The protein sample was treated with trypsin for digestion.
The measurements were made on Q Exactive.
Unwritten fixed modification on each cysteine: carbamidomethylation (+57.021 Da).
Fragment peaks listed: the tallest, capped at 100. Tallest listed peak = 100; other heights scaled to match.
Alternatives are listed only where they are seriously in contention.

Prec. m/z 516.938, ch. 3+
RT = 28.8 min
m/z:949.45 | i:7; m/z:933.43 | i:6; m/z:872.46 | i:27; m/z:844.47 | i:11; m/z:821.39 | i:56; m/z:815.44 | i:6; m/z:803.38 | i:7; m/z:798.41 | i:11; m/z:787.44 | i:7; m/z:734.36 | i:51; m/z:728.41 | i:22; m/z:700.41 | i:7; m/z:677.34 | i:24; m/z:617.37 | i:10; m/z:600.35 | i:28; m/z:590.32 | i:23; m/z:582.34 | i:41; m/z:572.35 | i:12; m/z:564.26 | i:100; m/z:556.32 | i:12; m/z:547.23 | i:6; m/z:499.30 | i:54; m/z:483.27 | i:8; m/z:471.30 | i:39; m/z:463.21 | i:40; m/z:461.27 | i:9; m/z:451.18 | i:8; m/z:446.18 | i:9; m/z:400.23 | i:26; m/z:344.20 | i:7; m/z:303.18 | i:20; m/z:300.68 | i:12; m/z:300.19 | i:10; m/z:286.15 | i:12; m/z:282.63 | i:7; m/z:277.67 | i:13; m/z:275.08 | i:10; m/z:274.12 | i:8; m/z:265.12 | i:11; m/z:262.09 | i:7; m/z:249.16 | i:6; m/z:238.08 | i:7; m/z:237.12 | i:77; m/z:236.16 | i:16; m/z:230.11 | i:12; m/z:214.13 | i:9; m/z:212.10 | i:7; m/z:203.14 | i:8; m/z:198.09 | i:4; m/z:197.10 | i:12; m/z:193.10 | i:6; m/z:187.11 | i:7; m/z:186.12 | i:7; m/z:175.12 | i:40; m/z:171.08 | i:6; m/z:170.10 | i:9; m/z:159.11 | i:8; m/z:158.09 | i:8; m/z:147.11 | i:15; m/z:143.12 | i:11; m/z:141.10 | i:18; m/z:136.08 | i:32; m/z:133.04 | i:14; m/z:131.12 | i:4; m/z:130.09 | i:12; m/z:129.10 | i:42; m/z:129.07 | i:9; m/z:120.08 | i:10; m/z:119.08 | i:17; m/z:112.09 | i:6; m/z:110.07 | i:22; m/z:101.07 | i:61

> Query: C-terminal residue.
The residue is arginine (R).

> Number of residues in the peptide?
The peptide is 14 residues long.

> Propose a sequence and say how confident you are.
GRVSVTQSGLTCQR
Match confidence: 99%
Other contenders: nothing close

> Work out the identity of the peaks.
[(101.07, "imm(Q)"), (112.09, "imm(R-NH3)"), (133.04, "imm(C(cam))"), (158.09, "y1-NH3"), (159.11, "int. VS-CO"), (175.12, "y1"), (187.11, "int. VS"), (197.10, "b2-NH3"), (212.10, "int. TQ-H2O"), (214.13, "b2"), (230.11, "int. TQ"), (262.09, "int. TC"), (274.12, "y4-NH3 2+"), (282.63, "y4 2+"), (286.15, "y2-NH3"), (300.68, "b6 2+"), (303.18, "y2"), (400.23, "b4"), (446.18, "y3-NH3"), (463.21, "y3"), (471.30, "a5"), (499.30, "b5"), (547.23, "y4-NH3"), (564.26, "y4"), (572.35, "a6"), (582.34, "b6-H2O"), (600.35, "b6"), (677.34, "y5"), (700.41, "a7"), (728.41, "b7"), (734.36, "y6"), (787.44, "a8"), (798.41, "b8-NH3"), (803.38, "y7-H2O"), (815.44, "b8"), (821.39, "y7"), (844.47, "a9"), (872.46, "b9"), (949.45, "y8")]

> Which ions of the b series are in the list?
b2, b4, b5, b6, b7, b8 and b9.